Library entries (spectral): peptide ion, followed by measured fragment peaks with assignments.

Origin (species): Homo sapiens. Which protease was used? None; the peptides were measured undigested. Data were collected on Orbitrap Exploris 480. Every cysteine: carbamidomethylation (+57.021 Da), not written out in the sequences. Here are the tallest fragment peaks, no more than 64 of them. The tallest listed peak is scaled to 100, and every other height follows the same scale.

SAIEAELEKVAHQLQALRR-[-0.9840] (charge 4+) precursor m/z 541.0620
630.695 [100] (y16(3+))
668.390 [94] (y17(3+))
587.680 [65] (y15(3+))
131.082 [55] (a2)
624.691 [39]
159.077 [29] (b2)
724.434 [26] (y12(2+))
881.019 [25] (y15(2+))
501.543 [23] (y17(4+))
501.794 [19] (y17(4+)+i)
780.978 [18] (y13(2+))
659.912 [17] (y11(2+))
595.865 [16] (y10(2+))
564.000 [14] (y14(3+))
845.498 [13] (y14(2+))
243.134 [13] (int. IE)
546.331 [11] (y9(2+))
520.987 [11] (y13(3+))
215.139 [10] (int. IE-28)
945.536 [8] (y16(2+))
133.086 [8]
692.068 [7] (y18(3+))
272.161 [7] (b3)
510.815 [7] (y8(2+))
558.331 [6]
157.134 [6] (int. AI-28)
314.172 [6] (int. AIE)
319.112 [6]
223.119 [5]
330.130 [5] (int. EAE)
129.102 [5]
557.995 [4]
201.087 [4] (int. EA)
227.138 [4]
662.714 [4]
582.006 [3]
619.020 [3]
173.093 [3] (int. EA-28)
113.060 [3]
519.556 [3]
102.055 [3] (Imm-E)
443.215 [3] (int. IEAE)
185.129 [3] (int. AI)
524.197 [3]
477.288 [3]
519.806 [3]
536.559 [2] (p-18(4+))
536.808 [2] (p-17(4+))
468.774 [2]
936.532 [2] (y16-18(2+))
123.117 [2]
483.628 [2] (y12(3+)+i)
177.113 [2]
656.386 [2]
715.917 [2] (y12-17(2+))
178.053 [2]
469.021 [2]
519.312 [2]
440.280 [2] (y11(3+))
174.112 [2]
483.291 [2] (y12(3+))
160.043 [2]
340.879 [2] (y8(3+))
401.200 [2] (b4)
Posterior probability: 99%

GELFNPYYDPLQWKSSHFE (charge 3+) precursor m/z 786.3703
898.922 [100] (y14(2+))
300.156 [45] (b3)
1258.626 [38] (y10)
539.215 [35] (int. PYYD)
187.072 [31] (b2)
120.081 [27] (Imm-F)
955.943 [24] (y15(2+))
629.816 [23] (y10(2+))
261.125 [19] (int. PY)
233.130 [18] (int. PY-28)
920.427 [16] (y7)
768.863 [16] (y12(2+))
599.949 [14]
850.394 [13] (y13(2+))
136.076 [12] (Imm-Y)
734.349 [12] (y6)
262.120 [12] (int. FN)
599.617 [11]
1373.657 [11] (y11)
233.166 [11] (int. LF-28)
159.077 [10] (a2)
606.254 [10] (y5)
516.246 [9]
687.329 [9] (y11(2+))
369.178 [9]
1029.477 [8] (y16(2+))
447.225 [8] (b4)
544.242 [8] (b5-17)
825.892 [7]
419.230 [7] (a4)
261.161 [7] (int. LF)
431.157 [7]
751.862 [7]
295.130 [7] (y2)
1536.722 [6] (y12)
424.188 [6] (int. PYY)
1048.489 [6] (y8)
825.394 [6]
561.268 [6] (b5)
239.067 [6]
653.259 [6]
890.414 [6] (y14-17(2+))
947.438 [5] (y15-17(2+))
432.190 [5] (y3)
375.206 [5] (int. LFN)
102.055 [5] (Imm-E)
272.161 [5] (a3)
877.413 [5]
141.066 [5]
339.205 [4] (int. PLQ)
129.102 [4]
414.200 [4]
352.153 [4]
375.163 [4]
301.115 [4]
1031.460 [4] (y8-17)
110.071 [4] (Imm-H)
964.504 [4]
403.159 [4]
626.290 [4]
889.919 [4] (y14-18(2+))
174.113 [4]
519.221 [3] (y4)
1111.578 [3]
Posterior probability: 99%